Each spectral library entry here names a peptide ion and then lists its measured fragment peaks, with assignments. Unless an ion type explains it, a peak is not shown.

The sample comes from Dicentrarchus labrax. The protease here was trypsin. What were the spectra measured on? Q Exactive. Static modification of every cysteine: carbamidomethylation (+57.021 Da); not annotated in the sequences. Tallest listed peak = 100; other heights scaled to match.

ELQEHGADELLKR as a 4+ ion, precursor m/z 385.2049
110.072 Th, 73 = immonium H
129.066 Th, 33 = internal-GA
175.119 Th, 69 = y1
208.653 Th, 11 = y3 2+
215.139 Th, 21 = a2
225.123 Th, 16 = b2-H2O
265.195 Th, 20 = y4 2+
303.214 Th, 48 = y2
320.711 Th, 21 = y5-H2O 2+
329.715 Th, 11 = y5 2+
381.151 Th, 14 = internal-HGAD
416.298 Th, 100 = y3
451.259 Th, 26 = y8 2+
529.382 Th, 31 = y4
773.453 Th, 13 = y6
901.511 Th, 13 = y8
Confidence: almost certain

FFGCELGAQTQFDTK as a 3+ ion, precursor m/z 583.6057
129.102 Th, 77 = y1-H2O
130.086 Th, 28 = y1-NH3
147.113 Th, 62 = y1
242.150 Th, 23 = internal-LGA
248.160 Th, 100 = y2
267.148 Th, 59 = a2
347.102 Th, 26 = internal-GCE
352.165 Th, 20 = b3
363.186 Th, 23 = y3
510.254 Th, 43 = y4
621.287 Th, 20 = y5-NH3
641.238 Th, 35 = b5
739.361 Th, 55 = y6
977.467 Th, 29 = y9-H2O
995.482 Th, 21 = y9
Confidence: almost certain